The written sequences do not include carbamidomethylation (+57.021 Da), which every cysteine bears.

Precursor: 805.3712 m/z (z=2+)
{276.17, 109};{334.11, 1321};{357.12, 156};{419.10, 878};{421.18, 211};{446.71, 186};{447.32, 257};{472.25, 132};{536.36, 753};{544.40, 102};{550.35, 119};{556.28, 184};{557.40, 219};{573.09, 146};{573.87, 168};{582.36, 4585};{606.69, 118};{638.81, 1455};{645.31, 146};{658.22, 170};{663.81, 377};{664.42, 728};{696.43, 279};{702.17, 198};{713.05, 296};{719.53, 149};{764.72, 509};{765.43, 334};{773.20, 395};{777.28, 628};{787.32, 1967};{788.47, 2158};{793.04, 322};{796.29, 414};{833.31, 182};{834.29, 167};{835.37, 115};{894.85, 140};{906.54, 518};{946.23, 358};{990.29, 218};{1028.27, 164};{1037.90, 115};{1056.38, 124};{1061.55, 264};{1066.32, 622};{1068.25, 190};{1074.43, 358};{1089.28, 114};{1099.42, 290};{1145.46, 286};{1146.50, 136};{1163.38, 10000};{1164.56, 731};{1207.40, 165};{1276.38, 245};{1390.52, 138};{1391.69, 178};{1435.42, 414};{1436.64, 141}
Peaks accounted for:
421.18,y3
536.36,y4
664.42,y5
777.28,y6
906.54,y7
1066.32,y8
1163.38,y9
582.36,y9^2+
1276.38,y10
638.81,y10^2+
696.43,y11^2+
334.11,b3
447.32,b4
946.23,b8
1074.43,b9
1435.42,b12
1145.46,y9-H2O
419.10,a4
796.29,parent-H2O^2+
1164.56,y9 isotope
Sequence: FADLPCELQDM(+15.99)VR, almost certain, 99%
Elemental formula: C68H108N18O23S2
Calculated mass: 1608.7276 Da
Bonds covered: 10 of 12
Organism: Homo sapiens
Measured neutral mass: 1608.728 Da

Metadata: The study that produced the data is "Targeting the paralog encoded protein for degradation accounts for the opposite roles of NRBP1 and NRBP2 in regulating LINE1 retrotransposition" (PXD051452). This sample is of Homo sapiens origin. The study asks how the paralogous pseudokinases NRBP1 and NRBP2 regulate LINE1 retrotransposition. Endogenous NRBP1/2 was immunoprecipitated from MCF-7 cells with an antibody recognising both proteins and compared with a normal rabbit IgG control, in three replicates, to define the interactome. Experimental condition: strain: MCF-7; material: cells; extract: immunoprecipitate, in-gel trypsin digest. Protease for the digest: trypsin. The fragment scans are low resolution (about ±0.5 m/z).